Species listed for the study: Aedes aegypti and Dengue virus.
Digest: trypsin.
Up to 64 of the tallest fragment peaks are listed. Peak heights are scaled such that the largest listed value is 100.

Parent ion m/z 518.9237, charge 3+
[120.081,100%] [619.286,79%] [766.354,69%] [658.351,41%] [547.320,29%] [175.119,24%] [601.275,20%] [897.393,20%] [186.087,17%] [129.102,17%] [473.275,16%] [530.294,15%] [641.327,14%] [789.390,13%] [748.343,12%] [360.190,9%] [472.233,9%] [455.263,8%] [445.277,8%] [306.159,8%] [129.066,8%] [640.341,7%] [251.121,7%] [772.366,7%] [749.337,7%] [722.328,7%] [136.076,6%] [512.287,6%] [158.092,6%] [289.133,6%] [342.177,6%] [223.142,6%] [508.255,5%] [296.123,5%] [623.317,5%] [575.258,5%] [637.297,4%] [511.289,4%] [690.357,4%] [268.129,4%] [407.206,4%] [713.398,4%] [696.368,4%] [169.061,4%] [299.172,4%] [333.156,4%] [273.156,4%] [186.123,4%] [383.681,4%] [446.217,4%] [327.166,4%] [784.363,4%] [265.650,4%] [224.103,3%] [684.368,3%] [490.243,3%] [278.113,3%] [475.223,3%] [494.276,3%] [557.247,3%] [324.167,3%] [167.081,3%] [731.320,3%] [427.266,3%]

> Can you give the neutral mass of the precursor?
That works out to 1553.749 Da: (m/z − 1.00728) × 3.

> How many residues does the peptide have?
Number of residues: 14.

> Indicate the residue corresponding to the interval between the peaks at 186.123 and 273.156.
A gap of 87.033 fits serine (S), residue mass 87.032.

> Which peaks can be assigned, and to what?
619.286 (y5-H2O+), 658.351 (b7+), 175.119 (y1+), 473.275 (b5+), 530.294 (b6+), 641.327 (b7-NH3+), 360.190 (b4+), 455.263 (b5-H2O+), 445.277 (a5+), 306.159 (y2+), 640.341 (b7-H2O+), 512.287 (b6-H2O+), 158.092 (y1-NH3+), 289.133 (y2-NH3+), 342.177 (b4-H2O+), 508.255 (y4+), 637.297 (y5+), 407.206 (y3+), 299.172 (int. IGQ), 273.156 (b3+), 186.123 (b2+), 265.650 (b6++), 490.243 (y4-H2O+)

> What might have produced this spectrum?
KGSSIGQM(+15.99)IETTMR (prob. 99%)

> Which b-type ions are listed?
b2, b3, b4, b5, b6 and b7.